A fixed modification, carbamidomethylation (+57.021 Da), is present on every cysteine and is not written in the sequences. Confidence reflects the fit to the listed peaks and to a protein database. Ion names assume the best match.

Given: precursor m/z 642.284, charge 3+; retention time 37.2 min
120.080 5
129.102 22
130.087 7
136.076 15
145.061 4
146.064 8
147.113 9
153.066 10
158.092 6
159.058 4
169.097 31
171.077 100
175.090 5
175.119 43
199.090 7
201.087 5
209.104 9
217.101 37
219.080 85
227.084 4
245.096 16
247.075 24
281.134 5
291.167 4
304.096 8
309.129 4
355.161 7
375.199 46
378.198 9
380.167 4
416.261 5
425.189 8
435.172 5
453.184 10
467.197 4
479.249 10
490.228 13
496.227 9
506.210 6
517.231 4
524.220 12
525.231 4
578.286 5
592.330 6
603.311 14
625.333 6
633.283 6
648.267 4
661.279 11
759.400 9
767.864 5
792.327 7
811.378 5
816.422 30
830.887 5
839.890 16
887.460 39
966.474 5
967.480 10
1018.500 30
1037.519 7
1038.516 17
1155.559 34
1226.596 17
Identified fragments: 145.06 = int GS | 158.09 = y1-NH3 | 175.12 = y1 | 201.09 = int AE | 209.10 = int HA | 219.08 = a2 | 247.08 = b2 | 304.10 = b3 | 309.13 = int GGGH | 375.20 = y3 | 490.23 = y4 | 578.29 = y11²⁺ | 603.31 = y5 | 759.40 = y7 | 767.86 = y16²⁺ | 811.38 = y17²⁺ | 816.42 = y8 | 830.89 = y18-H2O²⁺ | 839.89 = y18²⁺ | 887.46 = y9 | 1018.50 = y10 | 1155.56 = y11 | 1226.60 = y12
Peptide call: DMGSGGGHAHMAGGVIDAER [99%]
Modified residues: none
Formula: C76H121N27O28S2
Backbone bonds with an ion: 13 of 19
Source protein: DHH superfamily protein, subfamily 1 (TDE_0027, Q73RQ8)
Protein's organism: Treponema denticola
Neutral mass: 1923.830 Da
Order not shown by the fragments: D1-M2, G5-H8, G14-V15, A18-E19

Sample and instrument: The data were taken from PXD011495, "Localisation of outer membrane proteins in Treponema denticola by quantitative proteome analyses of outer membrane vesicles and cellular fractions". Species sampled: Treponema denticola ATCC 35405. Conditions of this sample: strain: ATCC 35405. Digest: trypsin. How were the spectra acquired? On Q Exactive, using HCD.